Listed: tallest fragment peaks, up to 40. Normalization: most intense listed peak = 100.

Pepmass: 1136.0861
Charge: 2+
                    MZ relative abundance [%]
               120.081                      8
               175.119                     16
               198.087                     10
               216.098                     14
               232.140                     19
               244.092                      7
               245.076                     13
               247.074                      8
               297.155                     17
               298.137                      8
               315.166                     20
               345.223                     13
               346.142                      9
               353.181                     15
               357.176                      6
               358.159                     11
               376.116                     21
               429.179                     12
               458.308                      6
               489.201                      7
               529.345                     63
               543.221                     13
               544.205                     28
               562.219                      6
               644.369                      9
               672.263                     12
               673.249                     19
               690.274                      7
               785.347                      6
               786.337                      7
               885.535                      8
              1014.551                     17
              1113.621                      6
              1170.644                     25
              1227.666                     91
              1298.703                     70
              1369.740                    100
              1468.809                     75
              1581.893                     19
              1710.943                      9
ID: QSVMDEIVAAGGVEQLDALLGR
Confidence in the match: secure
Modified residues: none
Monoisotopic mass: 2270.1576 Da
Explained intensity: 95%
Cleavages seen: 17 of 21
Peak assignments:
175.119	y(1)+
232.140	y(2)+
345.223	y(3)+
458.308	y(4)+
529.345	y(5)+
644.369	y(6)+
1014.551	y(9)+
1113.621	y(10)+
1170.644	y(11)+
1227.666	y(12)+
1298.703	y(13)+
1369.740	y(14)+
1468.809	y(15)+
1581.893	y(16)+
1710.943	y(17)+
216.098	b(2)+
315.166	b(3)+
690.274	b(6)+
198.087	b(2)-H2O+
297.155	b(3)-H2O+
298.137	b(3)-NH3+
429.179	b(4)-NH3+
543.221	b(5)-H2O+
544.205	b(5)-NH3+
672.263	b(6)-H2O+
673.249	b(6)-NH3+
785.347	b(7)-H2O+
786.337	b(7)-NH3+
245.076	int DE
247.074	int MD
346.142	int VMD
357.176	int VEQ
358.159	int DEI
376.116	int MDE
489.201	int MDEI

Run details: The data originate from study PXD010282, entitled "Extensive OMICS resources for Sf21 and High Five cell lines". Species listed for the study: Spodoptera frugiperda and Trichoplusia ni. Sample details: strain: Sf21; material: cells; extract: tryptic peptides, high pH reversed-phase prefractionated; method: MaxQuant Andromeda peak list, HCD FTMS. The proteins were cleaved with trypsin. Where isotope peaks gave a fragment's charge, it was converted to its singly charged m/z.